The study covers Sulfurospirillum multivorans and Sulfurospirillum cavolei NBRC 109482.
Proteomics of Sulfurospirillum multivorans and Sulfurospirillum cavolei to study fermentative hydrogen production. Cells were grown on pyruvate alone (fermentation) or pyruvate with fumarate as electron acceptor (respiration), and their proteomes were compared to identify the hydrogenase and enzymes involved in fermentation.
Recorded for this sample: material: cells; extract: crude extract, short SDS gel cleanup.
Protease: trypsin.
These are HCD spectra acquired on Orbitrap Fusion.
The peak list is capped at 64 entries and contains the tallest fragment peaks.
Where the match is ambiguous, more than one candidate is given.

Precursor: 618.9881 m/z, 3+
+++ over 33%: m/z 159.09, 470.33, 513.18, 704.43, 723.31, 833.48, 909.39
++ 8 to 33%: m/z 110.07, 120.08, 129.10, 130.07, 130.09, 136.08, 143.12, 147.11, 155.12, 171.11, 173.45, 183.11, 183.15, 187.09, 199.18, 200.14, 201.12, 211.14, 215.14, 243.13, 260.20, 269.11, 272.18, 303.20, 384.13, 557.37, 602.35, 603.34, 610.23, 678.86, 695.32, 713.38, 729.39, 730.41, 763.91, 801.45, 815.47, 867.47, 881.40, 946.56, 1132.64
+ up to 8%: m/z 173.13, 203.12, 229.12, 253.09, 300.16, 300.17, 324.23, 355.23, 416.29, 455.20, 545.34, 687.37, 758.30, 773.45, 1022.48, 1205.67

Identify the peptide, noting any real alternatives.
* MHDEPIWLEFSPLLK | firm

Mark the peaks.
imm(H) at 110.07; imm(F) at 120.08; y1-H2O at 129.10; y1-NH3 at 130.09; y1 at 147.11; imm(W) at 159.09; int(PI-CO) at 183.15; int(PI) at 211.14; int(LE-CO) at 215.14; int(LE) at 243.13; int(HD) at 253.09; y2 at 260.20; b2 at 269.11; int(IW-CO) at 272.18; int(IW) at 300.17; int(PLL) at 324.23; b3 at 384.13; b7(2+) at 455.20; y4 at 470.33; b4 at 513.18; y5 at 557.37; b5 at 610.23; a6 at 695.32; y6 at 704.43; b6 at 723.31; y7-H2O at 815.47; y7 at 833.48; a7 at 881.40; b7 at 909.39; y8 at 946.56; b8 at 1022.48; y9 at 1132.64

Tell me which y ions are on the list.
y1, y2, y4, y5, y6, y7, y8 and y9.

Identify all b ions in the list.
b2, b3, b4, b5, b6, b7 and b8.

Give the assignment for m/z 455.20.
m/z: 455.20 | Ion: b7(2+) | Description: the first 7 residues (MHDEPIW), charge 2+

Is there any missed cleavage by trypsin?
No.